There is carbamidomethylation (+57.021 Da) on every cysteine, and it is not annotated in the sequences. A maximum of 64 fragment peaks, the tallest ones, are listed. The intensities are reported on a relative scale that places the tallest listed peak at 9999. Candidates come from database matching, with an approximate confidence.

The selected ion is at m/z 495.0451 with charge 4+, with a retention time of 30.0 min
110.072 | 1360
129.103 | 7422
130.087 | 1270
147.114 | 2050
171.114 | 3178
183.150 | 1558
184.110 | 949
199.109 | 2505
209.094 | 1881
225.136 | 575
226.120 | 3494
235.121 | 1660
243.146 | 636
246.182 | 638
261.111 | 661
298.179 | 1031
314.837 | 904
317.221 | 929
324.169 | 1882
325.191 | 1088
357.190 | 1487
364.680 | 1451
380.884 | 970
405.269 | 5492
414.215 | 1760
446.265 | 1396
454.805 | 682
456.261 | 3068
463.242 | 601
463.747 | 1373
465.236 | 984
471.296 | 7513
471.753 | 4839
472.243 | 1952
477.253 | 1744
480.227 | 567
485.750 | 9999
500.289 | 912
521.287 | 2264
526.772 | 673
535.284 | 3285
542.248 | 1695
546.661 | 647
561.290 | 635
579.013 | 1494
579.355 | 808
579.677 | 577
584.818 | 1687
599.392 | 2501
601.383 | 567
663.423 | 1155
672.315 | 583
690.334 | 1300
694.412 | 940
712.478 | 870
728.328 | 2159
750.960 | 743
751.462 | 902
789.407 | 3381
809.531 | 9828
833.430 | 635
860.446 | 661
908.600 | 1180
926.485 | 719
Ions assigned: y(1) at 147.114 | y(2) at 246.182 | y(4) at 471.296 | y(5) at 599.392 | y(6) at 712.478 | y(7) at 809.531 | y(7)^2+ at 405.269 | y(8) at 908.600 | y(8)^2+ at 454.805 | y(11)^2+ at 601.383 | y(13)^2+ at 694.412 | y(14)^2+ at 750.960 | y(15)^3+ at 546.661 | y(16)^3+ at 579.013 | b(2) at 243.146 | b(8) at 833.430 | b(9)^2+ at 485.750 | b(9)^3+ at 324.169 | b(10)^2+ at 535.284 | b(10)^3+ at 357.190 | b(11)^2+ at 584.818 | y(1)-18 at 129.103 | y(1)-17 at 130.087 | b(2)-18 at 225.136 | b(2)-17 at 226.120 | b(10)-17^2+ at 526.772 | internal-PH at 235.121 | internal-PQV at 325.191 | internal-PIKPQV at 663.423 | immonium H at 110.072 | y(14)^2+ iso1 at 751.462
Best candidate: NKPHLAN(+0.98)GHVVPIKPQVK
Match confidence: very strong
Mods: deamidation on N7; Formula: C90H149N27O23; Theoretical neutral mass: 1976.1320 Da; Matched intensity: 60%; From protein: Mitotic interactor and substrate of PLK1 (MISP, Q8IVT2); Residues: 235-252; Protein's organism: Homo sapiens; Neutral mass: 1976.151 Da; Stretches of unproven order: N1-K2, A6-N7, P15-Q16

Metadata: organism=Homo sapiens. Dissociation method: HCD.